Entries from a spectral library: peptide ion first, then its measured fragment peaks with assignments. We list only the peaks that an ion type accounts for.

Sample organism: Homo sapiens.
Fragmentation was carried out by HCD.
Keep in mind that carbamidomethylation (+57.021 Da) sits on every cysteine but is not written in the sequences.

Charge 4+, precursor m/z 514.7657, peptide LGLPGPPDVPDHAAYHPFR
110.072 862 imm(H)
120.081 218 imm(F)
127.087 810 internal-PG-CO
136.076 170 imm(Y)
143.118 191 a(2)
155.081 922 internal-PG
171.113 371 b(2)
175.119 295 y(1)
185.092 82 internal-PD-CO
210.124 263 y(3)(2+)
213.087 455 internal-PD
252.134 107 internal-PGP
284.196 122 b(3)
310.139 323 internal-PPD
312.155 164 internal-PDV
322.186 100 y(2)
333.502 87 y(8)(3+)
367.160 147 internal-GPPD
402.213 77 y(3)-NH3
404.196 381 y(10)(3+)
409.208 93 internal-PPDV
419.240 905 y(3)
431.220 148 y(7)(2+)
437.218 145 y(11)(3+)
443.967 181 y(16)(4+)
444.219 175 y(16)(4+) M+1
464.214 445 internal-PGPPD
492.219 86 internal-PDHAA
499.751 400 y(8)(2+)
507.912 308 y(13)(3+)
540.263 687 y(14)(3+)
556.299 291 y(4)
557.264 163 y(9)(2+)
563.283 87 internal-PGPPDV
591.621 125 y(16)(3+)
596.786 184 y(10)-H2O(2+)
605.791 891 y(10)(2+)
621.286 215 internal-PPDVPD
655.328 405 y(11)(2+)
712.837 181 y(12)(2+)
719.362 289 y(5)
752.361 78 y(13)-H2O(2+)
761.365 999 y(13)(2+)
790.399 513 y(6)
809.892 204 y(14)(2+)
838.401 246 y(15)(2+)
861.436 391 y(7)
998.496 163 y(8)
1210.573 443 y(10)
Assignment confidence: 99%

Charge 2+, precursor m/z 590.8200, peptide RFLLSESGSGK
129.103 999 y(1)-H2O
130.087 481 y(1)-NH3
145.061 62 internal-SG
147.113 443 y(1)
186.124 332 y(2)-H2O
187.108 95 y(2)-NH3
204.135 757 y(2)
273.156 67 y(3)-H2O
287.151 64 b(2)-NH3
291.167 336 y(3)
304.177 51 b(2)
330.178 54 y(4)-H2O
348.188 203 y(4)
389.266 74 a(3)
417.209 70 y(5)-H2O
417.262 140 b(3)
435.220 539 y(5)
502.352 161 a(4)
513.318 47 b(4)-NH3
530.346 324 b(4)
564.263 53 y(6)
599.368 80 b(5)-H2O
617.383 165 b(5)
651.294 153 y(7)
718.428 225 a(6)
729.391 93 b(6)-NH3
746.421 591 b(6)
805.454 92 a(7)
815.443 47 b(7)-H2O
833.458 153 b(7)
872.469 46 b(8)-H2O
873.456 47 b(8)-NH3
877.469 53 y(9)
890.473 313 b(8)
949.512 318 a(9)
959.498 110 b(9)-H2O
977.507 318 b(9)
1006.530 237 y(10)-H2O
1016.523 89 b(10)-H2O
1017.510 80 b(10)-NH3
1024.533 86 y(10)
1034.527 347 b(10)
Assignment confidence: 99%

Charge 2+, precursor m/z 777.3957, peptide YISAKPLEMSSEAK
129.102 477 y(1)-H2O
130.086 69 y(1)-NH3
136.075 193 imm(Y)
147.113 121 y(1)
200.139 84 y(2)-H2O
218.150 111 y(2)
249.159 385 a(2)
277.153 178 b(2)
287.171 98 internal-SAK
340.187 43 internal-PLE
346.175 95 b(3)-H2O
364.186 114 b(3)
417.212 121 b(4)-H2O
434.224 39 y(4)
435.224 46 b(4)
471.227 27 internal-PLEM
496.240 39 y(9)(2+)
521.256 55 y(5)
560.289 55 y(10)(2+)
563.317 36 b(5)
639.329 107 y(12)(2+)
652.293 69 y(6)
695.866 33 y(13)(2+)
781.342 40 y(7)
894.420 33 y(8)
991.475 999 y(9)
1119.572 112 y(10)
1190.610 57 y(11)
1336.638 30 b(12)
Assignment confidence: 99%